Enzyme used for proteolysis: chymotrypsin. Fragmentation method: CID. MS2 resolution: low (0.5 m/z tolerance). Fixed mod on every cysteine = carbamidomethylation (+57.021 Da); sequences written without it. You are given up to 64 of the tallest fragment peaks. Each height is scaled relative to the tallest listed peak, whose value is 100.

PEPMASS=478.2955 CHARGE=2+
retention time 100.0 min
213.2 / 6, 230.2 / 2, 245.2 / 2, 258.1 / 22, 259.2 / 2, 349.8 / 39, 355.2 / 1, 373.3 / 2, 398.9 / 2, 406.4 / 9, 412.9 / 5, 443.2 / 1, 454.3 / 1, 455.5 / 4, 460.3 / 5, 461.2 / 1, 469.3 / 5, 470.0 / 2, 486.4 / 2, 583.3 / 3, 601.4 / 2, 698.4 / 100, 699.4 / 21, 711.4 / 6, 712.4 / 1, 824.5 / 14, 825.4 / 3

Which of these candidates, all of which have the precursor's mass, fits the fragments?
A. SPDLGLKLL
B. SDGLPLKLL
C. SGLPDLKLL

SGLPDLKLL, listed as C.

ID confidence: confident, 99%
Annotation:
230.2 → a3
245.2 → y2
258.1 → b3
349.8 → y6^2
373.3 → y3
406.4 → y7^2
412.9 → b8^2
583.3 → b6
698.4 → y6
699.4 → y6 iso1
711.4 → b7
712.4 → b7 iso1
824.5 → b8
825.4 → b8 iso1